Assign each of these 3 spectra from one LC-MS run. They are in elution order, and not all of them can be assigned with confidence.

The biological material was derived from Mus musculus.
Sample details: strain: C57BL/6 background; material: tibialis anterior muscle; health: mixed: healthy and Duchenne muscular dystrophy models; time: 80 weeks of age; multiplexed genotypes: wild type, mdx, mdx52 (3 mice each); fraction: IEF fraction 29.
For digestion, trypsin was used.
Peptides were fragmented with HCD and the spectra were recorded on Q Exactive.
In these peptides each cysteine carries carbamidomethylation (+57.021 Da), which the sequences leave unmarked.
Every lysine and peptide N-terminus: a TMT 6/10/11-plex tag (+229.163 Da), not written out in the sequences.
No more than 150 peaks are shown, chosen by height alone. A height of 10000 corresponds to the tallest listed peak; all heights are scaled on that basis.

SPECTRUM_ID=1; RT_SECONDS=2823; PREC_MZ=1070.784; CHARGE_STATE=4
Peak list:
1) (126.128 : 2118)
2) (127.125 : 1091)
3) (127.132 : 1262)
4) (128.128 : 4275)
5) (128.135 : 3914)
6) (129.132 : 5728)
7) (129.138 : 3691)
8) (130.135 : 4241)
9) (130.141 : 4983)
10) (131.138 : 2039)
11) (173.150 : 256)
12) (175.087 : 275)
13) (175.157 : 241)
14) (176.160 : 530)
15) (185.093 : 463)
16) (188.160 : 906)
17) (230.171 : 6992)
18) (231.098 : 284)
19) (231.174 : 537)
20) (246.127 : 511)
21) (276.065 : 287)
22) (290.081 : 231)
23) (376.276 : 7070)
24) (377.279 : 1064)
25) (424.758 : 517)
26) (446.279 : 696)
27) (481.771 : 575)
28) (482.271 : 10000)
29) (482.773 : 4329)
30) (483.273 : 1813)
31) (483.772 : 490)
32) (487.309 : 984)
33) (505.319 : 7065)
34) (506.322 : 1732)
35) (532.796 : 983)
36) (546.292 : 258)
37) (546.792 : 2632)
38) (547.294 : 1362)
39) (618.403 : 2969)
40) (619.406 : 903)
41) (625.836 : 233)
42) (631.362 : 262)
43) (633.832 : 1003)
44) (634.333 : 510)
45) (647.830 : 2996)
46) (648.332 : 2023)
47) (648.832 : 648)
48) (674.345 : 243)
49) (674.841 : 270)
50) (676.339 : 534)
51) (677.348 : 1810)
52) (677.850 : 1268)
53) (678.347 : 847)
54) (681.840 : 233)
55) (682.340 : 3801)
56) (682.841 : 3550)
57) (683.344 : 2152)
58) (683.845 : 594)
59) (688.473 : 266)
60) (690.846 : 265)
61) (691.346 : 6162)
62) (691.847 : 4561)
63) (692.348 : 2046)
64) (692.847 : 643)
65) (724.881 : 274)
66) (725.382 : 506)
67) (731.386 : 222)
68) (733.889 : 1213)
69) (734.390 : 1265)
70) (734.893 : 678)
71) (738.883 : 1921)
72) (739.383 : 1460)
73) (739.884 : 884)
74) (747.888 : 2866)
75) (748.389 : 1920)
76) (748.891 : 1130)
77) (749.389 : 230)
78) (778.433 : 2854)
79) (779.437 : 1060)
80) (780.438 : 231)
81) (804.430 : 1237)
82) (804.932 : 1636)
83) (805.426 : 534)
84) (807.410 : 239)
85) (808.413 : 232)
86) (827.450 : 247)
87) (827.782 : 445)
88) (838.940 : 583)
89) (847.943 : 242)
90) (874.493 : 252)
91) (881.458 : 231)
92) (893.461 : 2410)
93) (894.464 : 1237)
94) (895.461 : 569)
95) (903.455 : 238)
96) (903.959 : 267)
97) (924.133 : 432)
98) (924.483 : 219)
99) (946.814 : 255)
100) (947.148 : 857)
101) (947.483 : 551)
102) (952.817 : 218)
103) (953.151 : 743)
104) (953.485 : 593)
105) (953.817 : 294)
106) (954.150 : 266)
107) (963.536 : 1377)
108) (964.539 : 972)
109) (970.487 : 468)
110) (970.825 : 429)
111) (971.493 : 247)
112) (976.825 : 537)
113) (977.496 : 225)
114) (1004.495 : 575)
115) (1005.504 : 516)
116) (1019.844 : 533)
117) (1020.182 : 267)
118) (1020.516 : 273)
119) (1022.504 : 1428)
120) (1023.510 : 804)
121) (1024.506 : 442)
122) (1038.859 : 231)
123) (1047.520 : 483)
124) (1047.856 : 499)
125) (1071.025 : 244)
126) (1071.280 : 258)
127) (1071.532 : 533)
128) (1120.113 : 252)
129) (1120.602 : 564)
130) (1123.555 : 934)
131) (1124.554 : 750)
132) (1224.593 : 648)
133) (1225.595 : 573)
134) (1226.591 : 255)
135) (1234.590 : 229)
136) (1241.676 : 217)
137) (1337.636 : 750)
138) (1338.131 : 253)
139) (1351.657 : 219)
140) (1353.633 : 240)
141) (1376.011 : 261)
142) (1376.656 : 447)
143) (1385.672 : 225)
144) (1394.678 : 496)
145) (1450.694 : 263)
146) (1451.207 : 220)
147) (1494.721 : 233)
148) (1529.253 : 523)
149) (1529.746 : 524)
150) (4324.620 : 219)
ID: TKCDEW[+15.9949]SIISEGKIECESAETTEDCIEK
How sure: 0.90
Share of listed intensity explained: 82%
Precursor neutral mass: 4279.107 Da
Marked peaks: reporter ion (126.13), reporter ion (127.13), reporter ion (127.13), reporter ion (128.13), reporter ion (128.14), reporter ion (129.13), reporter ion (129.14), reporter ion (130.14), reporter ion (130.14), reporter ion (131.14), intact tag (230.17), internal ET (231.10), intact tag iso1 (231.17), internal CD (276.07), internal EC (290.08), y1 (376.28), y1 iso1 (377.28), b3 2+ (424.76), b4 2+ (482.27), b4 2+ iso1 (482.77), b4 2+ iso2 (483.27), b4 2+ iso3 (483.77), y2-H2O (487.31), y2 (505.32), y2 iso1 (506.32), b5 2+ (546.79), b5 2+ iso1 (547.29), y3 (618.40), y3 iso1 (619.41), internal SEGK (631.36), b6 2+ (647.83), b6 2+ iso1 (648.33), b6 2+ iso2 (648.83), b7-H2O 2+ (682.34), b7-H2O 2+ iso1 (682.84), b7-H2O 2+ iso2 (683.34), b7-H2O 2+ iso3 (683.85), b2 (688.47), b7 2+ (691.35), b7 2+ iso1 (691.85), b7 2+ iso2 (692.35), b7 2+ iso3 (692.85), b8-H2O 2+ (738.88), b8-H2O 2+ iso1 (739.38), b8-H2O 2+ iso2 (739.88), b8 2+ (747.89), b8 2+ iso1 (748.39), b8 2+ iso2 (748.89), b8 2+ iso3 (749.39), y4 (778.43), y4 iso1 (779.44), y4 iso2 (780.44), b9 2+ (804.43), b9 2+ iso1 (804.93), b9 2+ iso2 (805.43), b15 3+ (827.45), b15 3+ iso1 (827.78), b10-H2O 2+ (838.94), b10 2+ (847.94), y5 (893.46), y5 iso1 (894.46), y5 iso2 (895.46), b11-H2O 2+ (903.46), b11-H2O 2+ iso1 (903.96), b18 3+ (952.82), b4 (963.54), b4 iso1 (964.54), y6-H2O (1004.50), y6-H2O iso1 (1005.50), y6 (1022.50), y6 iso1 (1023.51), y6 iso2 (1024.51), y7 (1123.56), y7 iso1 (1124.55), y8 (1224.59), y8 iso1 (1225.60), y8 iso2 (1226.59), y9 (1353.63)

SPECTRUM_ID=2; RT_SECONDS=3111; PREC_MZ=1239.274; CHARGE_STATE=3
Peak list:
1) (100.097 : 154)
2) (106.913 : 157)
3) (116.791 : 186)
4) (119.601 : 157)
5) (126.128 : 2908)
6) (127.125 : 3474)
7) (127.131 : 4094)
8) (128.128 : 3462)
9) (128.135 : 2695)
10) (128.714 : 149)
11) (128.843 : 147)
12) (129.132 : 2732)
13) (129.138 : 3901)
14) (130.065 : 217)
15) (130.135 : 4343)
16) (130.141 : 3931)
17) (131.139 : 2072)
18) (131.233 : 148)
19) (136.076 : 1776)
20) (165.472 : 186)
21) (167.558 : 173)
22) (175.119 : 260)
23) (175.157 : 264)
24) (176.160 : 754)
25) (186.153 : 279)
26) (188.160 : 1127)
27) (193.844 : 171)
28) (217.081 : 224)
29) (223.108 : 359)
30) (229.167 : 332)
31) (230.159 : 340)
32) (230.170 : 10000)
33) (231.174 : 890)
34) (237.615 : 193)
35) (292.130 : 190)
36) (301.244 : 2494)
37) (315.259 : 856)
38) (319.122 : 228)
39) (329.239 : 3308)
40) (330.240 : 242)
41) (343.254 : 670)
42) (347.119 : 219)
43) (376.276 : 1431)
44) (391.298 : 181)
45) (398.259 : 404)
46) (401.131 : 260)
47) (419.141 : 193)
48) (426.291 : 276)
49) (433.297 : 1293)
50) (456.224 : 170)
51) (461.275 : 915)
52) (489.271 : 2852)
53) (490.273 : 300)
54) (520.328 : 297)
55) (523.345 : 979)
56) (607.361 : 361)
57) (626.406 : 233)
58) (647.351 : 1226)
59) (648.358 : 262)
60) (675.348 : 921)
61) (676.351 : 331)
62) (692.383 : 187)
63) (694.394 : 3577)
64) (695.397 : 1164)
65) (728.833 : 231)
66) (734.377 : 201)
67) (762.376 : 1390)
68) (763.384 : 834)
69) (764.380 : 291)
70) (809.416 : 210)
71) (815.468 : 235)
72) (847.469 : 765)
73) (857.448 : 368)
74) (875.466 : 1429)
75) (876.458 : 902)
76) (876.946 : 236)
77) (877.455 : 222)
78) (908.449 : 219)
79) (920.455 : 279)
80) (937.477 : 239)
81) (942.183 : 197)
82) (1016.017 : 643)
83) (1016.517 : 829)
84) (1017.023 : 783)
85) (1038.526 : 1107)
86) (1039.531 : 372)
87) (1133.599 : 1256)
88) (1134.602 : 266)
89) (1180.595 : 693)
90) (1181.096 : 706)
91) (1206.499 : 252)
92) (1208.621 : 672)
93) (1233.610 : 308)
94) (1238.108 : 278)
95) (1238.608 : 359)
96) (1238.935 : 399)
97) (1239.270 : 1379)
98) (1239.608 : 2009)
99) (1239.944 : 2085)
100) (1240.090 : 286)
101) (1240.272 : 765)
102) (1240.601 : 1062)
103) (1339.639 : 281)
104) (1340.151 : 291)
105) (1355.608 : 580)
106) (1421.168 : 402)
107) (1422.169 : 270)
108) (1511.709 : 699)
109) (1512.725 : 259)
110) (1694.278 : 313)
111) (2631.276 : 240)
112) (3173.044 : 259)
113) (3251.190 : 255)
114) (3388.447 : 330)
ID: VCWSLYSDDTVESYQLSYRPVQDSSSGK selected as M+1
How sure: 0.80
Other contenders: VCWSLYSDDTVESYQ[+0.9840]LSYRPVQDSSSGK - 0.15
A deamidated peptide is hard to tell from a heavier isotope of the unmodified one.
Precursor neutral mass: 3714.800 Da (M+1 peak)
Marked peaks, assuming the first: reporter ion (126.13), reporter ion (127.13), reporter ion (127.13), reporter ion (128.13), reporter ion (128.14), reporter ion (129.13), reporter ion (129.14), reporter ion (130.14), reporter ion (130.14), reporter ion (131.14), Y immonium (136.08), internal DT (217.08), intact tag (230.17), intact tag iso1 (231.17), internal YQ (292.13), a1 (301.24), internal SSSG (319.12), b1 (329.24), b1 iso1 (330.24), internal CW (347.12), y1 (376.28), internal SDDT (419.14), y2 (433.30), a2 (461.28), b2 (489.27), b2 iso1 (490.27), y3 (520.33), y4 (607.36), a3 (647.35), a3 iso1 (648.36), b3 (675.35), b3 iso1 (676.35), y5 (694.39), y5 iso1 (695.40), b4 (762.38), b4 iso1 (763.38), y6 (809.42), a5 (847.47), b5-H2O (857.45), b5 (875.47), y7-NH3 (920.46), y7 (937.48), y16 2+ (1016.02), y16 2+ iso1 (1016.52), y16 2+ iso2 (1017.02), b6 (1038.53), b6 iso1 (1039.53), y9 (1133.60), y9 iso1 (1134.60), y19 2+ (1180.60), y19 2+ iso1 (1181.10), precursor 3+ (1238.94), precursor 3+ iso1 (1239.27), precursor 3+ iso2 (1239.61), precursor 3+ iso3 (1239.94), b9 (1355.61), y25-H2O 2+ (1511.71)

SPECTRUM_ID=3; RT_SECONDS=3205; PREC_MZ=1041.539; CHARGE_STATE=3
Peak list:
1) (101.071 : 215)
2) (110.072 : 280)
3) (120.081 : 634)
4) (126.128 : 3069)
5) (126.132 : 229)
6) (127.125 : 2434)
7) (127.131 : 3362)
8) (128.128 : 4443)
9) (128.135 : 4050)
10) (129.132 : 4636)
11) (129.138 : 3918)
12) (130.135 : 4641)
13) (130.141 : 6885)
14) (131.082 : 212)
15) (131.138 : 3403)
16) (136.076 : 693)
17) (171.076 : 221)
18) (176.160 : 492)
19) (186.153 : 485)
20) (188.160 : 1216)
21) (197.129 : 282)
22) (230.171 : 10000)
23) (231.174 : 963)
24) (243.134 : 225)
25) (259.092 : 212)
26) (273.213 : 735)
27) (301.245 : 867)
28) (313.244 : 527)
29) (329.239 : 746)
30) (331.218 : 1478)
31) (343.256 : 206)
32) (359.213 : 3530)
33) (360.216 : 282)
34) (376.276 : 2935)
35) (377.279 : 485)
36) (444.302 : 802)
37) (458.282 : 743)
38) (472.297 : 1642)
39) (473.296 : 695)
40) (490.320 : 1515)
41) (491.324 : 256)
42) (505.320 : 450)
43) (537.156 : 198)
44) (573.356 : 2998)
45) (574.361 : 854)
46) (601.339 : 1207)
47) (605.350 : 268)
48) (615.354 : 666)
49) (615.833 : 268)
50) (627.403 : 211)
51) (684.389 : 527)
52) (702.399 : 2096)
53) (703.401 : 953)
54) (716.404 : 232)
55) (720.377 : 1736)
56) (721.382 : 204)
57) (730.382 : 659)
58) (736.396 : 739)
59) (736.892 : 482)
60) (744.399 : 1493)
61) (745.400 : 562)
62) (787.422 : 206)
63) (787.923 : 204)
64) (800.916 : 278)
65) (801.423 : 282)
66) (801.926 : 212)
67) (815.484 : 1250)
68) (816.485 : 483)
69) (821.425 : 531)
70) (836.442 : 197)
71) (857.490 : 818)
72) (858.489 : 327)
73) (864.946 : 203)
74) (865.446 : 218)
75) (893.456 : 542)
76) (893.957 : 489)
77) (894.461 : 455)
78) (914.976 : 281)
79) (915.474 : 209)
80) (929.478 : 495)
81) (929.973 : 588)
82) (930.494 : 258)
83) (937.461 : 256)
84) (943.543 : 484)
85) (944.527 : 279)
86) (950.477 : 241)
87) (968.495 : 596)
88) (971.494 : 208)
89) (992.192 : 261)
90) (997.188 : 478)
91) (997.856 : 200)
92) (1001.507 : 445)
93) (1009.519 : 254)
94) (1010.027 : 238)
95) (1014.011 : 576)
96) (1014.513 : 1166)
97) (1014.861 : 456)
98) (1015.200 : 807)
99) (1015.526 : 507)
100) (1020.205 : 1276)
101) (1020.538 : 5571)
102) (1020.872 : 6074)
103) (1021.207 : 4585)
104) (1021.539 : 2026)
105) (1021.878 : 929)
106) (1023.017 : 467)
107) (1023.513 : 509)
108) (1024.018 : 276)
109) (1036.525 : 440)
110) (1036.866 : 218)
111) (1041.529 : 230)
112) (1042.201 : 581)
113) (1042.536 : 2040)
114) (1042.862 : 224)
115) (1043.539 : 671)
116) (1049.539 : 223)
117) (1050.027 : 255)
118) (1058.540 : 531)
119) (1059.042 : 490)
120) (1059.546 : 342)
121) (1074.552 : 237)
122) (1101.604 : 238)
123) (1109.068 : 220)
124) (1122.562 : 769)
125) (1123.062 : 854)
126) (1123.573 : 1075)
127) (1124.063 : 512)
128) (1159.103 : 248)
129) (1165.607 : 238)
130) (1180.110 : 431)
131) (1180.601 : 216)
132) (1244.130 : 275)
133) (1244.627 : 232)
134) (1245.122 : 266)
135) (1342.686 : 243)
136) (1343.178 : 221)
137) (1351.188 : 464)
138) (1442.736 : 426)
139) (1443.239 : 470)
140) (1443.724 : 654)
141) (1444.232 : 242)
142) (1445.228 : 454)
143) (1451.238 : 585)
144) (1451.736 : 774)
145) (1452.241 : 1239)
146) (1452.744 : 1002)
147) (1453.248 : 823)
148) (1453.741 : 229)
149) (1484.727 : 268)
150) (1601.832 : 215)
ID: ELEE[+14.0157]ISERLEEAGGATSAQIEM[+15.9949]NK
How sure: 0.60
Other contenders: ELE[+14.0157]EISERLEEAGGATSAQIEM[+15.9949]NK - 0.25
Positional isomers that this scan does not fully resolve.
Precursor neutral mass: 3121.595 Da
Marked peaks, assuming the first: Q immonium (101.07), reporter ion (126.13), reporter ion (126.13), reporter ion (127.13), reporter ion (127.13), reporter ion (128.13), reporter ion (128.14), reporter ion (129.13), reporter ion (129.14), reporter ion (130.14), reporter ion (130.14), reporter ion (131.14), intact tag (230.17), intact tag iso1 (231.17), a1 (331.22), b1 (359.21), b1 iso1 (360.22), y1 (376.28), y1 iso1 (377.28), a2 (444.30), b2 (472.30), b2 iso1 (473.30), y2 (490.32), y2 iso1 (491.32), y3-CH4SO (573.36), y3-CH4SO iso1 (574.36), b3 (601.34), y4-CH4SO (702.40), y4-CH4SO iso1 (703.40), a4 (716.40), b10 2+ (736.40), b10 2+ iso1 (736.89), b4 (744.40), b4 iso1 (745.40), b11 2+ (800.92), b11 2+ iso1 (801.42), b11 2+ iso2 (801.93), y5-CH4SO (815.48), y5-CH4SO iso1 (816.49), b12 2+ (836.44), b5 (857.49), b5 iso1 (858.49), b13 2+ (864.95), b13 2+ iso1 (865.45), b14 2+ (893.46), b14 2+ iso1 (893.96), b14 2+ iso2 (894.46), y6-CH4SO (943.54), b17-H2O 2+ (1014.01), b17-NH3 2+ (1014.51), precursor-CH4SO 3+ (1020.21), b17 2+ (1023.02), b17 2+ iso1 (1023.51), b17 2+ iso2 (1024.02), b18-H2O 2+ (1049.54), b18-NH3 2+ (1050.03), b18 2+ (1058.54), b18 2+ iso1 (1059.04), b18 2+ iso2 (1059.55), y8-CH4SO (1101.60), b19 2+ (1122.56), b19 2+ iso1 (1123.06), b19 2+ iso2 (1123.57), y8 (1165.61)